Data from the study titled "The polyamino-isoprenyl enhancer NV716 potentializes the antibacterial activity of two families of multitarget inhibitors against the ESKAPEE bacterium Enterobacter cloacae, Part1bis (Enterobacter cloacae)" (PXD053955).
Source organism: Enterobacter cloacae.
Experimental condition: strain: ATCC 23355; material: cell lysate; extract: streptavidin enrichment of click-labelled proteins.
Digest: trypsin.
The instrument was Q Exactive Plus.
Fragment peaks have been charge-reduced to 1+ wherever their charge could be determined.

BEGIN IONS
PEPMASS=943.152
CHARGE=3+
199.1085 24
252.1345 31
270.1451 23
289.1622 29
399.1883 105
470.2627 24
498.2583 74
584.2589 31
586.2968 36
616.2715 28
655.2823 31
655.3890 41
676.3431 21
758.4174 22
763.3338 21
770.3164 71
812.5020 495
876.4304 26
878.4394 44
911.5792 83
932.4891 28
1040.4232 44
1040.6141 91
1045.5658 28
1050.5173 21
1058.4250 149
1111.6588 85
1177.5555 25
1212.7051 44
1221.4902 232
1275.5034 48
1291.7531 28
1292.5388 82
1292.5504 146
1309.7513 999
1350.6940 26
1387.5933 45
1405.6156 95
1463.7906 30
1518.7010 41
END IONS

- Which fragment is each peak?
  m/z 812.5020: y7
m/z 911.5792: y8
m/z 1040.6141: y9
m/z 1111.6588: y10
m/z 1212.7051: y11
m/z 1309.7513: y12
m/z 655.3890: y12^2+
m/z 584.2589: b5
m/z 655.2823: b6
m/z 770.3164: b7
m/z 1058.4250: b10
m/z 1221.4902: b11
m/z 1292.5388: b12
m/z 1405.6156: b13
m/z 1518.7010: b14
m/z 1291.7531: y12-H2O
m/z 1040.4232: b10-H2O
m/z 1275.5034: b12-NH3
m/z 1387.5933: b13-H2O
m/z 199.1085: internal PT
m/z 252.1345: internal PTA-H2O
m/z 270.1451: internal PTA
m/z 399.1883: internal PTAE
m/z 498.2583: internal PTAEV

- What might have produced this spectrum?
  PLDEEADSSNYALIPTAEVPLTNLVR, firm

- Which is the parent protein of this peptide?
  Serine--tRNA ligase (serS, A0A7H8UIK7), residues 222 to 247.

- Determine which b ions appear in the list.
  b5, b6, b7, b10, b11, b12, b13 and b14.

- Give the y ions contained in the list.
  y7, y8, y9, y10, y11 and y12.

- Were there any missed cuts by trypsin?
  Missed sites: 0.